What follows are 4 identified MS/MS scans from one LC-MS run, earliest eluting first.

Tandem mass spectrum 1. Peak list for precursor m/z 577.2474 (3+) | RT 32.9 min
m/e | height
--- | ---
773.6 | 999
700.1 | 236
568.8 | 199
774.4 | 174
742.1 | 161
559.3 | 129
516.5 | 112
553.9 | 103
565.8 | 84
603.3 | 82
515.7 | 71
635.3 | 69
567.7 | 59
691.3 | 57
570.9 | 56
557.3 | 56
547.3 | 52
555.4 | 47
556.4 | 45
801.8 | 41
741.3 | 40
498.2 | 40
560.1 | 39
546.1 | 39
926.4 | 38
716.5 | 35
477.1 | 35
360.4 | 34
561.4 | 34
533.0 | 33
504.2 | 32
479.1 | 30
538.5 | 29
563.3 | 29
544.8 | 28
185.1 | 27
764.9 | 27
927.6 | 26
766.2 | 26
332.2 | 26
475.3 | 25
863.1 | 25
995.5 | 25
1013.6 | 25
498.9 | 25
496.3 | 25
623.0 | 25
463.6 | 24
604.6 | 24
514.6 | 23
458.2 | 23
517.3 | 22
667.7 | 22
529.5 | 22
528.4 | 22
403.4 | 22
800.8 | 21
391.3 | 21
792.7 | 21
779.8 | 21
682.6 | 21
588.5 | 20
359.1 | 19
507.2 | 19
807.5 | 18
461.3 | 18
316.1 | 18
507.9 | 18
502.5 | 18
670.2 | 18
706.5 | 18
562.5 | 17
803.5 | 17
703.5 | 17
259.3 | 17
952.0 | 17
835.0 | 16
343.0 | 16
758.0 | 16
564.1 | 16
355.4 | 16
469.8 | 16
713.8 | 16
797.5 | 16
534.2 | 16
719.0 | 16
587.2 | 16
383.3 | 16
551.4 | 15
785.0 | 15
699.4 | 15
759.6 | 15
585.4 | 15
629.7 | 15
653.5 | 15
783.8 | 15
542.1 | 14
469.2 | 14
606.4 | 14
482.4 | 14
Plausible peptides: {"AIM[Oxidation]ESDEEWSM[Oxidation]NKK": "90%"}
Modified residues: oxidation on M3 and oxidation on M11
Theoretical neutral mass: 1728.7335 Da
Precursor mass error: -7.6 ppm
Organism: Homo sapiens
Residues whose order the peaks leave open: E4-K14
Annotated peaks:
  773.6 y12 2+
  700.1 y11 2+
  553.9 y13 3+
  185.1 b2
  332.2 b3

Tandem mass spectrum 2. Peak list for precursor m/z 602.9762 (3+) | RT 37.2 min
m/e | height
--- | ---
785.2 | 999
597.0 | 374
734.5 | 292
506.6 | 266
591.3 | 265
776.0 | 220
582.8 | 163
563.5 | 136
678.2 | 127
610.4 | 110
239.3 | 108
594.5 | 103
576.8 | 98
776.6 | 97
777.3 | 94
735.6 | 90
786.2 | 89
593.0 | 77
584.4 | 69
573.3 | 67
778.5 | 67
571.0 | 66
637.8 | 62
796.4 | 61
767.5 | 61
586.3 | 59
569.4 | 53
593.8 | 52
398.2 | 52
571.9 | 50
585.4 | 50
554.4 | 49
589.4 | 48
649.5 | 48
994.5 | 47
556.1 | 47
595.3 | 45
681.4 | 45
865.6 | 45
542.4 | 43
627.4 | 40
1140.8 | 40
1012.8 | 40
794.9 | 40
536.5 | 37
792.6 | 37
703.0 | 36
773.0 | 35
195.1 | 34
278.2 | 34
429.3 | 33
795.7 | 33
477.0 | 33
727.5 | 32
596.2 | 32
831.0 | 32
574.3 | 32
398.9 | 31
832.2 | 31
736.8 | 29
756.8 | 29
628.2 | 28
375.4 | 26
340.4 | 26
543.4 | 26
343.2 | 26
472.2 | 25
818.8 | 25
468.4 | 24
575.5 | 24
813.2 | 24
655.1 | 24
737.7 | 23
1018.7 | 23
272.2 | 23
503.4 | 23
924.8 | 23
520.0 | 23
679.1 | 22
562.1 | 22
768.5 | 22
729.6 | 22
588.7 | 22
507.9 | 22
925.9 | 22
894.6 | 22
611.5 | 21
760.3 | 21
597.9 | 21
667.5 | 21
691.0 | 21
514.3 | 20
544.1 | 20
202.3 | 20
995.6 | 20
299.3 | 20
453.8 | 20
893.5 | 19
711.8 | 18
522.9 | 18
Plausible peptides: {"THTITIESEGKGSTFAK": "99%"}
Modified residues: none
Theoretical neutral mass: 1805.9159 Da
Precursor mass error: -5.1 ppm
Organism: Homo sapiens
Residues whose order the peaks leave open: T1-H2, S8-K11, G12-K17
Annotated peaks:
  785.2 y15 2+
  597.0 p-H2O 3+
  734.5 y14 2+
  506.6 y10 2+
  776.0 y15-H2O 2+
  678.2 y13 2+
  610.4 y6
  239.3 b2
  554.4 b5
  1140.8 y11
  340.4 b3
  611.5 y6 13C
  667.5 b6

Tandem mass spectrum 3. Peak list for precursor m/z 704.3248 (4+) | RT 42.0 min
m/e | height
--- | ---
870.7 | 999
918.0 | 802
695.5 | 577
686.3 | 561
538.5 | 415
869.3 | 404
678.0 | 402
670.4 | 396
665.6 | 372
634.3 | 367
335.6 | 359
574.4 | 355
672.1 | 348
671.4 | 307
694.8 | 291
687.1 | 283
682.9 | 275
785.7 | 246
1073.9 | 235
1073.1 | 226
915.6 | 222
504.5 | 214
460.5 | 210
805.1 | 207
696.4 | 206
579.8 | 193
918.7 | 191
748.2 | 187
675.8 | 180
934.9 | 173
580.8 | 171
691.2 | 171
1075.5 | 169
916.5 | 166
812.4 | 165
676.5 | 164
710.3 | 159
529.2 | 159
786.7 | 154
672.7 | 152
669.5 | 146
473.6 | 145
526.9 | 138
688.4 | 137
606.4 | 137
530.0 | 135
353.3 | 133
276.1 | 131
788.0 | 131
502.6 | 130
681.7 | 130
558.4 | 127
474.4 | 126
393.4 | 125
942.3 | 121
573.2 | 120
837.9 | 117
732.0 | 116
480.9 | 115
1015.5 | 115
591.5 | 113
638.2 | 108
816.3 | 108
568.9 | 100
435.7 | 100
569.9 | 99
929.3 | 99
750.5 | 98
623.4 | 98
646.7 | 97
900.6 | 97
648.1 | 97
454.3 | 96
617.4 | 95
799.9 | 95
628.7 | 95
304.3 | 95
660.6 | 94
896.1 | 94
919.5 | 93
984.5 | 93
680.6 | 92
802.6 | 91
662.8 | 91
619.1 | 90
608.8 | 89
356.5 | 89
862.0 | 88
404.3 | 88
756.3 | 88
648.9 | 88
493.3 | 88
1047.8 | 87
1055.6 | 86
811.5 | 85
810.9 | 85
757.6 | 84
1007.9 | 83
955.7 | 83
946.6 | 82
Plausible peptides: {"SEHTAPPPEEPTDKSPEAEDPLGVER": "95%"}
Modified residues: none
Theoretical neutral mass: 2813.2992 Da
Precursor mass error: -10.3 ppm
Organism: Homo sapiens
Residues whose order the peaks leave open: S1-P6, P7-E9, P11-S15, P16-E17, A18-E19, P21-L22, G23-V24, E25-R26
Annotated peaks:
  870.7 y16 2+
  538.5 b10 2+
  670.4 y6
  785.7 y7
  915.6 b17 2+
  460.5 y4
  1075.5 b10
  786.7 y7 13C
  623.4 b6
  304.3 y2
  802.6 b15 2+
  946.6 b9

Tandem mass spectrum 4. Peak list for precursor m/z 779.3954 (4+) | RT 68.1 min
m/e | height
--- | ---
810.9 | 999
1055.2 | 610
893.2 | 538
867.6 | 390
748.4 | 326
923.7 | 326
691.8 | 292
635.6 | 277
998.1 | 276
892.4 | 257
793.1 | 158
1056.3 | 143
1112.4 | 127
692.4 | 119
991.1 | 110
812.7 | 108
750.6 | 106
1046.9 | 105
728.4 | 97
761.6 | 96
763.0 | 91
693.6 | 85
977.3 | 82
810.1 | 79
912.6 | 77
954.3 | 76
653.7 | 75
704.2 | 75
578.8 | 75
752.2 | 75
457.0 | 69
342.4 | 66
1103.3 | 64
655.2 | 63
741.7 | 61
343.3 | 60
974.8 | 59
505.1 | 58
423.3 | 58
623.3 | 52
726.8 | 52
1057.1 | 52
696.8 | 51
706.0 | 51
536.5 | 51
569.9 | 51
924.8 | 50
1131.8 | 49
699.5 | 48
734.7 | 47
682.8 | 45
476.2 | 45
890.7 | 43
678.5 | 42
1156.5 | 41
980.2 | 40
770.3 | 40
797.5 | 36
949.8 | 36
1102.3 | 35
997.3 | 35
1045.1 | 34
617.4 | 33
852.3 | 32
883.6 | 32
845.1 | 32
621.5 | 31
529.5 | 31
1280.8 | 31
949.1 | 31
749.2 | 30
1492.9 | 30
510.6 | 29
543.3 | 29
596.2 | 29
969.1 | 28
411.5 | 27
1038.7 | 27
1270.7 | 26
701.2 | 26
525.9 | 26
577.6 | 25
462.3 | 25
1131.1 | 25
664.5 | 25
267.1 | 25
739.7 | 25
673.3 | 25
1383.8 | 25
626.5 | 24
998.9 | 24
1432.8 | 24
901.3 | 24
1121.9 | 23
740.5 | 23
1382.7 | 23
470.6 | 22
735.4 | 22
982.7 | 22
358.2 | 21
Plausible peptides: {"HM[Oxidation]EEGVNVDEIIIPLRPLSTPEPPNSSK": "95%"}
Modified residues: oxidation on M2
Theoretical neutral mass: 3113.5703 Da
Precursor mass error: -5.7 ppm
Organism: Homo sapiens
Residues whose order the peaks leave open: H1-E4, G5-V8, D9-I11, P14-K28
Annotated peaks:
  810.9 y15 2+
  748.4 b13 2+
  923.7 y17 2+
  691.8 b12 2+
  635.6 b11 2+
  1102.3 y20 2+
  543.3 b4
  1383.8 b12 13C
  1382.7 b12

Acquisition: The material is from Homo sapiens. Digestion was done with trypsin. Fragmentation was carried out by CID, with LTQ Orbitrap Velos as the instrument. Fragment tolerance: 0.5 m/z.